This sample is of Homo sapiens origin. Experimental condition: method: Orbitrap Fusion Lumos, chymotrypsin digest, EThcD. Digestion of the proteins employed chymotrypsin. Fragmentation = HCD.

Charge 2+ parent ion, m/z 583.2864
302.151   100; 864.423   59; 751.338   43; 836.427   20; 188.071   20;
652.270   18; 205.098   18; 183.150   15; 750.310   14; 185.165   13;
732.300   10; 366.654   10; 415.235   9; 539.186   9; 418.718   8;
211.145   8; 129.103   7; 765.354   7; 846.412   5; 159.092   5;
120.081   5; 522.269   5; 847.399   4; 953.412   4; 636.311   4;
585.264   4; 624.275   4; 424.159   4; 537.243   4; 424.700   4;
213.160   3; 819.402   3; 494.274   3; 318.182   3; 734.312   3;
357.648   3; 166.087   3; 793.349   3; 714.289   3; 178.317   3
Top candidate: VIDGHNDLPW
Probability correct: 99%
Runners-up: none
Precursor mass error: +1.6 ppm
Bonds covered: 6 of 9
Observed mass: 1164.558 Da
Termini: one end was not made by the enzyme
Order taken from the database: V1-I2, D3-H5
Explained peaks:
- y2, 302.15
- b8, 864.42
- b7, 751.34
- a8, 836.43
- y1, 205.10
- int(LP-28), 183.15
- a2, 185.17
- y3, 415.24
- int(LP), 211.15
- b8-18, 846.41
- imm. W, 159.09
- b5, 522.27
- b8-17, 847.40
- y8, 953.41
- b6, 636.31
- int(DGHN), 424.16
- b2, 213.16
- a5, 494.27
- b7-17, 734.31